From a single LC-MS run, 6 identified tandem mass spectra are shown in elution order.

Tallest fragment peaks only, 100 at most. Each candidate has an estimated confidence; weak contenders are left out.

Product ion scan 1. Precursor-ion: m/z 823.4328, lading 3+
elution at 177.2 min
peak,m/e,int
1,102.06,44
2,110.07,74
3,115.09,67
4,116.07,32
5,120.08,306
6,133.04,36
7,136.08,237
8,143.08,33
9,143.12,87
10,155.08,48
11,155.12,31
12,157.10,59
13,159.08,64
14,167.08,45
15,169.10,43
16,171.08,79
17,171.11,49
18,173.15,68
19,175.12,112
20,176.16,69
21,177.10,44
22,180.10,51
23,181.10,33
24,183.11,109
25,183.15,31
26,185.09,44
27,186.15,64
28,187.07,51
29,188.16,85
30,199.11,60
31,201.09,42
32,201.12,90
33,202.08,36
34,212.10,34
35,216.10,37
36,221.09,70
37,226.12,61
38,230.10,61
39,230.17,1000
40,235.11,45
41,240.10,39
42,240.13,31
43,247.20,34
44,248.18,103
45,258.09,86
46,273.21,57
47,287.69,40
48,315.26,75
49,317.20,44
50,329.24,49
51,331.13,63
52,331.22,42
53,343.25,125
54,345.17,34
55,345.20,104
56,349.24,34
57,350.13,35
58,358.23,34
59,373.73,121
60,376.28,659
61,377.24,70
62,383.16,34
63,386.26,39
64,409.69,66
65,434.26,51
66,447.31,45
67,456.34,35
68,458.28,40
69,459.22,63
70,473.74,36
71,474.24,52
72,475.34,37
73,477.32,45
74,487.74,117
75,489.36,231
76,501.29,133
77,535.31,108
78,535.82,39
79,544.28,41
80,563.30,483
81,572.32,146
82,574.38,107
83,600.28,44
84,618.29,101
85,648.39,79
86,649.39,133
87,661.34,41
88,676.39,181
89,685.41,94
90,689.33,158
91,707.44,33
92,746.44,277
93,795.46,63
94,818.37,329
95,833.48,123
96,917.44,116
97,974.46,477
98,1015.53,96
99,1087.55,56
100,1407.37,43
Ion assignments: 376.28 y1 +K[TMT6plex], 489.36 y2 +L, 649.39 y3 +C[Carbamidomethyl], 746.44 y4 +P, 373.73 y4²⁺, 833.48 y5 +S, 345.20 b1 +[TMT6plex]-D, 474.24 b2 +E, 618.29 b4 +SG, 689.33 b5 +A, 818.37 b6 +E, 917.44 b7 +V, 974.46 b8 +G, 1087.55 b9 +I, 600.28 b4-H2O, 317.20 a1, 661.34 a5, 202.08 int. SGG, 216.10 int. SGA, 102.06 imm E, 120.08 imm F, 133.04 imm C(cam), 230.17 cleaved tag
Candidate: [TMT6plex]-DESGAEVGIVTSGGFSPC[Carbamidomethyl]LK[TMT6plex] (0.99)

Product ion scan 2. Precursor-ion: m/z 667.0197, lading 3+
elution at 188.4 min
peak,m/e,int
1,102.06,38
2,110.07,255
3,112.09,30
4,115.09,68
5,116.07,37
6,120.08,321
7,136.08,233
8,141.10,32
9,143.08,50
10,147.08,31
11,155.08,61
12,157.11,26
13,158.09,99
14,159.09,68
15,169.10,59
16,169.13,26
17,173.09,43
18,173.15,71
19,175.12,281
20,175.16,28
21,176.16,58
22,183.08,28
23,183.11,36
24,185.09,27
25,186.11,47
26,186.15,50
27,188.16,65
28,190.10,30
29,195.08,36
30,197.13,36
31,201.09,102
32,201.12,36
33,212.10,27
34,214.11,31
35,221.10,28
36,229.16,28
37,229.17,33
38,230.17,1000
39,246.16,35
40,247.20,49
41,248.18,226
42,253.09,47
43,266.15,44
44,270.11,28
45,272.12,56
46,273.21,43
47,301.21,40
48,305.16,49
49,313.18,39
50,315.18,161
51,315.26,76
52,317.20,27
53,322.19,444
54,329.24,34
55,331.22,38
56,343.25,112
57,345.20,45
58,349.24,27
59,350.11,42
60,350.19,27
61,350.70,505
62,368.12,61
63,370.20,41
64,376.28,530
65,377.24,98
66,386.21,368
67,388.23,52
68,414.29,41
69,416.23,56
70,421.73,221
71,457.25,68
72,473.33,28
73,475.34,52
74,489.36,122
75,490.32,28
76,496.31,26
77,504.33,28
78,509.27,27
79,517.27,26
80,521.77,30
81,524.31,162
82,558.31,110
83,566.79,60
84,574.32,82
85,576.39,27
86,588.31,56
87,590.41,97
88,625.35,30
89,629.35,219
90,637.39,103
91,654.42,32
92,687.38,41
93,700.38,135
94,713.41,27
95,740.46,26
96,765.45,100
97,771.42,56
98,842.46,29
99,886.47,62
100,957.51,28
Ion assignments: 175.12 y1 +R, 246.16 y2 +A, 388.23 y4 +AA, 517.27 y5 +E, 588.31 y6 +A, 687.38 y7 +V, 886.47 y10 +GAA, 957.51 y11 +A, 345.20 b1 +[TMT6plex]-D, 416.23 b2 +A, 558.31 b4 +AA, 629.35 b5 +A, 700.38 b6 +A, 771.42 b7 +A, 842.46 b8 +A, 157.11 y1-H2O, 158.09 y1-NH3, 317.20 a1, 102.06 imm E, 112.09 imm R-NH3, 230.17 cleaved tag
Candidate: [TMT6plex]-DAAAAAAAAEAGAAVAEAAAR (0.90)

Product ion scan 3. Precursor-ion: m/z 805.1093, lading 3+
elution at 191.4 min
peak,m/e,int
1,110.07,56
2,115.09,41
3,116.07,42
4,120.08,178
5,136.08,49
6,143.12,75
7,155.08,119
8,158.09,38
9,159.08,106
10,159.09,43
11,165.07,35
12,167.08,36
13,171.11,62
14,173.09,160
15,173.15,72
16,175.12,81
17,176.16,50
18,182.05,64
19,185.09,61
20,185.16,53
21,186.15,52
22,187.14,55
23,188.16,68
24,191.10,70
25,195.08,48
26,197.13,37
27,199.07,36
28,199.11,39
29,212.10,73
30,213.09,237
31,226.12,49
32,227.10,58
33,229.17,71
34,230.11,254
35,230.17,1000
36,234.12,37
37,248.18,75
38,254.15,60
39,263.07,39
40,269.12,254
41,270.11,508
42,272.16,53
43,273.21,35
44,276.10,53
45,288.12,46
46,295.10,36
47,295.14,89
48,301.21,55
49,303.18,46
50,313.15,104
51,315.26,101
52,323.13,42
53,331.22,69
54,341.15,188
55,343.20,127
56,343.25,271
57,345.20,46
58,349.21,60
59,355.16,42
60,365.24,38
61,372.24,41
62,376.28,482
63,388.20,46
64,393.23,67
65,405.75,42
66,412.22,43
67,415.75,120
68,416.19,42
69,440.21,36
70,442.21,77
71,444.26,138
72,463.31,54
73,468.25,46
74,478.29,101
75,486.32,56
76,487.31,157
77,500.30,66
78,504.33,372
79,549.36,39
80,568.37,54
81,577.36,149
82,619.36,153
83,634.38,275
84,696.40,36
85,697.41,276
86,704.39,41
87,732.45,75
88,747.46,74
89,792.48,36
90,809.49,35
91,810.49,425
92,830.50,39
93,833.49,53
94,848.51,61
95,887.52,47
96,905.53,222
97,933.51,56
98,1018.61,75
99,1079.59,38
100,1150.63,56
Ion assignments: 376.28 y1 +K[TMT6plex], 504.33 y2 +Q, 619.36 y3 +D, 732.45 y4 +L, 833.49 y5 +T, 331.22 b1 +[TMT6plex]-T, 478.29 b2 +F, 577.36 b3 +V, 634.38 b4 +G, 747.46 b5 +L, 848.51 b6 +T, 905.53 b7 +G, 1018.61 b8 +L, 486.32 y2-H2O, 487.31 y2-NH3, 830.50 b6-H2O, 887.52 b7-H2O, 549.36 a3, 254.15 int. GLT-H2O, 270.11 int. ATD-H2O, 272.16 int. GLT, 288.12 int. ATD, 343.20 int. QTL, 120.08 imm F, 230.17 cleaved tag
Candidate: [TMT6plex]-TFVGLTGLATDM[Oxidation]QTLDQK[TMT6plex] (0.99)

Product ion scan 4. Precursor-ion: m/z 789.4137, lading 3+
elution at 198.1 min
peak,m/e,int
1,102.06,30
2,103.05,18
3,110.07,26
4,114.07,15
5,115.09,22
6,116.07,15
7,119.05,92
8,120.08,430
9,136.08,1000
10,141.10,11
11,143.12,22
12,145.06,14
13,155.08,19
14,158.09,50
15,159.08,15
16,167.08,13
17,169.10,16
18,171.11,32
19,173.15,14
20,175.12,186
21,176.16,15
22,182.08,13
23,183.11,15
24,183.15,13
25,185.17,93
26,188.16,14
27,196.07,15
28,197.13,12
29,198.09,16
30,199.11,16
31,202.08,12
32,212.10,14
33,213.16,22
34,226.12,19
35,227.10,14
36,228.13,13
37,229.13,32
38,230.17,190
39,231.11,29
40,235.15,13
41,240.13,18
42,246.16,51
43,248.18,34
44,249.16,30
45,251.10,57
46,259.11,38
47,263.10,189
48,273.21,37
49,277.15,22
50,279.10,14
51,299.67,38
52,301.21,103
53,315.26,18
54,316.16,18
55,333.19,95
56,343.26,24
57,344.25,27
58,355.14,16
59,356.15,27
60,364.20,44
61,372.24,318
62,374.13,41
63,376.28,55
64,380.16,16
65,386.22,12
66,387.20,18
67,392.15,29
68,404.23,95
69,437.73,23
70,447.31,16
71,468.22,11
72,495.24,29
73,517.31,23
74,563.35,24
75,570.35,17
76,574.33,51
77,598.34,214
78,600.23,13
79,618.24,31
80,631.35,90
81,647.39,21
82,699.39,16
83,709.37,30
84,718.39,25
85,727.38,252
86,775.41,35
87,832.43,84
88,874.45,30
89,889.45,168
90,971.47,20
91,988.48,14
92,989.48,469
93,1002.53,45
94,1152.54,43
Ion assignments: 175.12 y1 +R, 246.16 y2 +A, 333.19 y3 +S, 404.23 y4 +A, 517.31 y5 +I, 574.33 y6 +G, 631.35 y7 +G, 718.39 y8 +S, 775.41 y9 +G, 832.43 y10 +G, 889.45 y11 +G, 1002.53 y12 +I, 301.21 b1 +[TMT6plex]-A, 372.24 b2 +A, 598.34 b4 +PE, 727.38 b5 +E, 874.45 b6 +F, 989.48 b7 +D, 1152.54 b8 +Y, 158.09 y1-NH3, 229.13 y2-NH3, 316.16 y3-NH3, 386.22 y4-H2O, 387.20 y4-NH3, 709.37 b5-H2O, 971.47 b7-H2O, 273.21 a1, 344.25 a2, 570.35 a4, 699.39 a5, 141.10 int. AP-CO, 143.12 int. IG-CO, 145.06 int. GS, 159.08 int. AS, 169.10 int. AP, 171.11 int. IG, 185.17 int. LV-CO, 199.11 int. PE-CO, 202.08 int. GGS, 213.16 int. LV, 227.10 int. PE, 228.13 int. IGG, 249.16 int. YL-CO, 251.10 int. DY-CO, 263.10 int. FD, 277.15 int. YL, 279.10 int. DY, 356.15 int. PEE, 374.13 int. EFD-H2O, 392.15 int. EFD, 618.24 int. PEEFD, 102.06 imm E, 120.08 imm F, 136.08 imm Y, 230.17 cleaved tag
Candidate: [TMT6plex]-AAPEEFDYLVIGGGSGGIASAR (0.99)

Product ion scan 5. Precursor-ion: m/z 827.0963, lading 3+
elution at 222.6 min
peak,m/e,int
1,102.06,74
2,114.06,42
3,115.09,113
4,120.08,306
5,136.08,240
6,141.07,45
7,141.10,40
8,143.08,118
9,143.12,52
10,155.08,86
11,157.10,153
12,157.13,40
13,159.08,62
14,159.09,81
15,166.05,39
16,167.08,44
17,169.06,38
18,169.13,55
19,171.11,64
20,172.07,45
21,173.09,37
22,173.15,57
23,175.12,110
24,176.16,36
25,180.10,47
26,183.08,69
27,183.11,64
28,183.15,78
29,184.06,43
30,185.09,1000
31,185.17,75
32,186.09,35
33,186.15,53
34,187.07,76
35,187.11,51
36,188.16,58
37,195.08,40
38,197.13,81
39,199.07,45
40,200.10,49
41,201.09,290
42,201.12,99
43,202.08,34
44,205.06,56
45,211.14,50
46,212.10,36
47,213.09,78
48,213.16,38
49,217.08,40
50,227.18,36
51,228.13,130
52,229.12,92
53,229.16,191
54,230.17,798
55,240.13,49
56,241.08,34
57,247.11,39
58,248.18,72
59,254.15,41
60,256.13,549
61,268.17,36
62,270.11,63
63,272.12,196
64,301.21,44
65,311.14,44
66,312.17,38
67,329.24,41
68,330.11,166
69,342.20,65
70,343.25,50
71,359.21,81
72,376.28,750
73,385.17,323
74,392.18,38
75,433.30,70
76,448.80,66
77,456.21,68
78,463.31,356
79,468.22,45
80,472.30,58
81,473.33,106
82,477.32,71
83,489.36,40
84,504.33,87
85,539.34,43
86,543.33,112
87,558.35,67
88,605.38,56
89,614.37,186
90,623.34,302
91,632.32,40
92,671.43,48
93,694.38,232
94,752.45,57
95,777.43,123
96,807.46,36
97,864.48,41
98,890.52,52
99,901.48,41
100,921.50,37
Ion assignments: 376.28 y1 +K[TMT6plex], 463.31 y2 +S, 623.34 y3 +C[Carbamidomethyl], 312.17 y3²⁺, 694.38 y4 +A, 807.46 y5 +L, 864.48 y6 +G, 921.50 y7 +G, 114.06 b1 +[Acetyl]-A, 185.09 b2 +A, 256.13 b3 +A, 385.17 b4 +E, 456.21 b5 +A, 167.08 b2-H2O, 157.10 a2, 228.13 a3, 172.07 int. GGG, 202.08 int. GGS, 272.12 int. AAE, 342.20 int. DLL, 392.18 int. YDL, 102.06 imm E, 136.08 imm Y, 230.17 cleaved tag
Candidate: [Acetyl]-AAAEAQYDLLVIGGGSGGLAC[Carbamidomethyl]SK[TMT6plex] (0.99)

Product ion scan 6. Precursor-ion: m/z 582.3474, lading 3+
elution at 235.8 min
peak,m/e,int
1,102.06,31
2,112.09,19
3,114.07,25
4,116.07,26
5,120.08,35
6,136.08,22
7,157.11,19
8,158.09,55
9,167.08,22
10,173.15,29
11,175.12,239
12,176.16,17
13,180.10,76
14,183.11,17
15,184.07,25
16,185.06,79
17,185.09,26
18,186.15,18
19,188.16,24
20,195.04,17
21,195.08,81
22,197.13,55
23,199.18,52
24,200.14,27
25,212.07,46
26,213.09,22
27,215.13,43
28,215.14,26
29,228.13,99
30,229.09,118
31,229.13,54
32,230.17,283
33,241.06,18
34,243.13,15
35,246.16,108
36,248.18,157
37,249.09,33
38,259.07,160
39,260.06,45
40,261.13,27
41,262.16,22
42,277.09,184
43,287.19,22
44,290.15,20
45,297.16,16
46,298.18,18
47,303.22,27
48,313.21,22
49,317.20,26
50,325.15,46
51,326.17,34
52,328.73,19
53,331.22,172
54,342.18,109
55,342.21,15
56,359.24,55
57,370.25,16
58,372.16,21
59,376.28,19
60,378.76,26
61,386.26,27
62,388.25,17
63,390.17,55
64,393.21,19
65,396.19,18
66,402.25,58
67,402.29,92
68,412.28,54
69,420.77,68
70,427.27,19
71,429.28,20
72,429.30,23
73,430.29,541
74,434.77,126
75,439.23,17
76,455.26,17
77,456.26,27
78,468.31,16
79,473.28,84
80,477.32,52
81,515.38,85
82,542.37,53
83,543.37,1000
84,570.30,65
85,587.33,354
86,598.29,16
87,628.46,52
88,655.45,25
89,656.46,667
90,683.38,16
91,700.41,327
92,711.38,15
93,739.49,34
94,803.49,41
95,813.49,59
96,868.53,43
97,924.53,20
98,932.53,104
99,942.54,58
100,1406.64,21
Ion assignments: 175.12 y1 +R, 246.16 y2 +A, 359.24 y3 +I, 473.28 y4 +N, 587.33 y5 +N, 700.41 y6 +I, 813.49 y7 +L, 942.54 y8 +E, 331.22 b1 +[TMT6plex]-T, 430.29 b2 +V, 543.37 b3 +L, 656.46 b4 +I, 803.49 b5 +M[Oxidation], 932.53 b6 +E, 157.11 y1-H2O, 158.09 y1-NH3, 229.13 y2-NH3, 342.21 y3-NH3, 456.26 y4-NH3, 570.30 y5-NH3, 683.38 y6-NH3, 924.53 y8-H2O, 412.28 b2-H2O, 739.49 b5-CH4SO, 868.53 b6-CH4SO, 303.22 a1, 402.29 a2, 515.38 a3, 628.46 a4, 200.14 int. IN-CO, 215.14 int. EL-CO, 228.13 int. IN, 229.09 int. NN, 243.13 int. EL, 249.09 int. M[Oxidation]E-CO, 259.07 int. M[Oxidation]E-H2O, 261.13 int. IM[Oxidation], 277.09 int. M[Oxidation]E, 342.18 int. INN, 372.16 int. IM[Oxidation]E-H2O, 390.17 int. IM[Oxidation]E, 455.26 int. LINN, 102.06 imm E, 112.09 imm R-NH3, 230.17 cleaved tag
Candidate: [TMT6plex]-TVLIM[Oxidation]ELINNIAR (0.99)

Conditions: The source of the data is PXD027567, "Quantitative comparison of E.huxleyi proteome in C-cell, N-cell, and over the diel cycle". Source species: Emiliania huxleyi. Peptides were produced with trypsin as the protease. Acquisition details: instrument Q Exactive HF, fragmentation HCD.